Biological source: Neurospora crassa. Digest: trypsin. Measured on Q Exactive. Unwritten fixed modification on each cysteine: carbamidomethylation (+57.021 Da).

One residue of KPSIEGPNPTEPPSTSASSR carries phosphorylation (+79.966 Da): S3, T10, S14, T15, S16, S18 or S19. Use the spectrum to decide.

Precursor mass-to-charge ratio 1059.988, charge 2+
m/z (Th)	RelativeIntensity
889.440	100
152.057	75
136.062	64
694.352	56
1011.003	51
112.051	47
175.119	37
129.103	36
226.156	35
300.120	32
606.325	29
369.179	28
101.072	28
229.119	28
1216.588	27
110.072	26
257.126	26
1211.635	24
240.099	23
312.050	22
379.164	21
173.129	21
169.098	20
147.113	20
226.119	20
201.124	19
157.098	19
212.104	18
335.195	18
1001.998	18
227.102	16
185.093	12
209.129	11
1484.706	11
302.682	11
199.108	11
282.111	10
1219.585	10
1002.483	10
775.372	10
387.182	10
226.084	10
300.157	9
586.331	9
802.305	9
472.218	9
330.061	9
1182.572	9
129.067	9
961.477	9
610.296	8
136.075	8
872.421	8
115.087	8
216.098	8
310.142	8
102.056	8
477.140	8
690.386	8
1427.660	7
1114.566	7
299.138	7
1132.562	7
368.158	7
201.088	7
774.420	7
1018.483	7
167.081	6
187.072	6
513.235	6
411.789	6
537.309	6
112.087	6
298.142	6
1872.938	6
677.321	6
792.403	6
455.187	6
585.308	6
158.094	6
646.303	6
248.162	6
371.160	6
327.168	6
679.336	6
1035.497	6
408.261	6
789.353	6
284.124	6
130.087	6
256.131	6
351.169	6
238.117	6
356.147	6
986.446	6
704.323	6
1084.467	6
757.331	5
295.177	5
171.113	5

The fragment evidence, y12 at 1216.588, y14 at 1427.660 and y15 at 1484.706, agrees with S3 but not with T10. Take y9 at 889.440, y12 at 1216.588 and y15 at 1484.706: this evidence fits S3 and not S14. y9 at 889.440, y12 at 1216.588 and y15 at 1484.706 can be matched with the modification on S3, but not with it on T15. It is on S3, making the peptide KPS[Phospho]IEGPNPTEPPSTSASSR.

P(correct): 0.99
Fragment matches:
* 175.119 = y1
* 889.440 = y9
* 1018.483 = y10
* 1216.588 = y12
* 1427.660 = y14
* 1484.706 = y15
* 226.156 = b2
* 789.353 = b7
* 158.094 = y1-NH3
* 677.321 = y7-H2O
* 775.372 = y8-NH3
* 872.421 = y9-NH3
* 209.129 = b2-NH3
* 295.177 = b3-H3PO4
* 408.261 = b4-H3PO4
* 537.309 = b5-H3PO4
* 1084.467 = b10-NH3
* 1132.562 = b11-H3PO4
* 704.323 = b13-NH3++
* 1011.003 = prec-H3PO4++
* 284.124 = internal-EGP
* 300.157 = internal-IEG
* 102.056 = E immonium
* 112.087 = R-NH3 immonium